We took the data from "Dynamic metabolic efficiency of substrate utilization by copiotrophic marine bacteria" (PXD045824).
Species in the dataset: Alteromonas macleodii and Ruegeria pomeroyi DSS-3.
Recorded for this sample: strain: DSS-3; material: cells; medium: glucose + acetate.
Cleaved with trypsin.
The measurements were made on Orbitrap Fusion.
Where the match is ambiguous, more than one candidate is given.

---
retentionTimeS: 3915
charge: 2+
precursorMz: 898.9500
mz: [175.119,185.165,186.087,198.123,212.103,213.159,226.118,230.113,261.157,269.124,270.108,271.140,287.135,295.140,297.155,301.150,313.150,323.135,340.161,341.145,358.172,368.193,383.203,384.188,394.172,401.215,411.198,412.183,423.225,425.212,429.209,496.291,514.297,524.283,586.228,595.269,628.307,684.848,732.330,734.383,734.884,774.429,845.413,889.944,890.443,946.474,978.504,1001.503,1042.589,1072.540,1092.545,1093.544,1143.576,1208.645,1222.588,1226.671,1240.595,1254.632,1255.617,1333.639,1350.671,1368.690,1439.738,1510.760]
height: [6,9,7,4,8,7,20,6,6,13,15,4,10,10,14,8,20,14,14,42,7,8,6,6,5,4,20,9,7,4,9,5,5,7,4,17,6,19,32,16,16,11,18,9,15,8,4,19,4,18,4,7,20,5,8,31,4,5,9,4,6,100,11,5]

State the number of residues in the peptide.
Number of residues: 18.

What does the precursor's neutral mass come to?
1795.885 Da. Working: subtract the proton mass 1.00728 from the m/z, then multiply by 2.

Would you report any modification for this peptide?
No, none to report.

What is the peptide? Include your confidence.
QGTAAPQAAGVIHGDFEK
Match confidence: high, 99%

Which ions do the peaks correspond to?
int(VI-28) at 185.165, b2 at 186.087, int(PQ-28) at 198.123, int(GTA-18) at 212.103, int(VI) at 213.159, int(PQ) at 226.118, int(GTA) at 230.113, b3-18 at 269.124, b3-17 at 270.108, int(QAA) at 271.140, b3 at 287.135, int(APQ) at 297.155, int(GTAA) at 301.150, b4-18 at 340.161, b4-17 at 341.145, b4 at 358.172, int(AAPQ) at 368.193, a5 at 401.215, b5-18 at 411.198, b5-17 at 412.183, y3 at 423.225, int(PQAAG) at 425.212, b5 at 429.209, int(PQAAGV) at 524.283, y5 at 595.269, y13^2+ at 684.848, y6 at 732.330, y7 at 845.413, parent-18^2+ at 889.944, parent-17^2+ at 890.443, y9 at 1001.503, y10 at 1072.540, y11 at 1143.576, y13-18 at 1350.671, y13 at 1368.690, y14 at 1439.738, y15 at 1510.760

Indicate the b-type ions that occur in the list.
b2, b3, b4 and b5.

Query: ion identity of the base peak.
The peak at m/z 1368.690 is the ion y13, which here means the last 13 residues (PQAAGVIHGDFEK), charge 1+.

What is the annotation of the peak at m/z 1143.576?
Ion: y11. m/z: 1143.576. Corresponds to the last 11 residues (AAGVIHGDFEK), charge 1+.